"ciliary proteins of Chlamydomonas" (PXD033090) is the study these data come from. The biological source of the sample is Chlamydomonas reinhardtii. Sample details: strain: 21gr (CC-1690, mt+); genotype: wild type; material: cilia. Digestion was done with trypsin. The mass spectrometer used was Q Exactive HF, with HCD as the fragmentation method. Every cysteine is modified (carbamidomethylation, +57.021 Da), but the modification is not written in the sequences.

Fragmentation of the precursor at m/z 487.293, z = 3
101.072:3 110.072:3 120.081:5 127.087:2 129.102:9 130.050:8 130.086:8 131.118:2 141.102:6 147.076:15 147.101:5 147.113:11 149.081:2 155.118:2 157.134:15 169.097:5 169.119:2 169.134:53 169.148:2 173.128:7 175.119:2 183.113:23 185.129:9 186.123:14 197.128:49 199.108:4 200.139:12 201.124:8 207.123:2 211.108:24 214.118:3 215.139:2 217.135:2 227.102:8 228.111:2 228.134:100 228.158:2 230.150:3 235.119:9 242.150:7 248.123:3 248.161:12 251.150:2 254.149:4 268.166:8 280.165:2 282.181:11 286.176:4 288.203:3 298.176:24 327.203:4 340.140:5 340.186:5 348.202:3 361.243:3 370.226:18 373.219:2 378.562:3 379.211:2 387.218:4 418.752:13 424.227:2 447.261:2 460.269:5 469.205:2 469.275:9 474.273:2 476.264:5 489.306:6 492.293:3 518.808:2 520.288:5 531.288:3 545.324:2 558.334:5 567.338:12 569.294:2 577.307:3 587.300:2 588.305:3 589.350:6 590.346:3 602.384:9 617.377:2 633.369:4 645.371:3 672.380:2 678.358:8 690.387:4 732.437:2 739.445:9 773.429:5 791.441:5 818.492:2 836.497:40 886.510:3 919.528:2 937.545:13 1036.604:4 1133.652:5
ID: LNVPVTPHLQITK
Match confidence: 0.99
PTMs: none
Backbone bonds with an ion: 11 of 12
Labelled peaks: immonium Q 101.072, immonium H 110.072, y1-H2O 129.102, y1-NH3 130.086, y1 147.113, internal VP-CO 169.134, internal VT-CO 173.128, internal VT-H2O 183.113, internal NV-CO 186.123, internal VP 197.128, internal TP 199.108, a2 200.139, internal VT 201.124, internal PH-CO 207.123, b2-NH3 211.108, internal NV 214.118, internal IT 215.139, b2 228.134, y2-H2O 230.150, internal PH 235.119, internal LQ 242.150, y2 248.161, internal HL 251.150, internal PVT-H2O 280.165, internal PVT 298.176, b3 327.203, internal PHL 348.202, y3 361.243, y6++ 370.226, y10+++ 378.562, internal HLQ 379.211, y7++ 418.752, y8-H2O++ 460.269, y8++ 469.275, internal PHLQ 476.264, y4 489.306, internal HLQI 492.293, y9++ 518.808, y10-H2O++ 558.334, y10++ 567.338, y5 602.384, internal PVTPHL 645.371, y6 739.445, y7-H2O 818.492, y7 836.497, y8-H2O 919.528, y8 937.545, y9 1036.604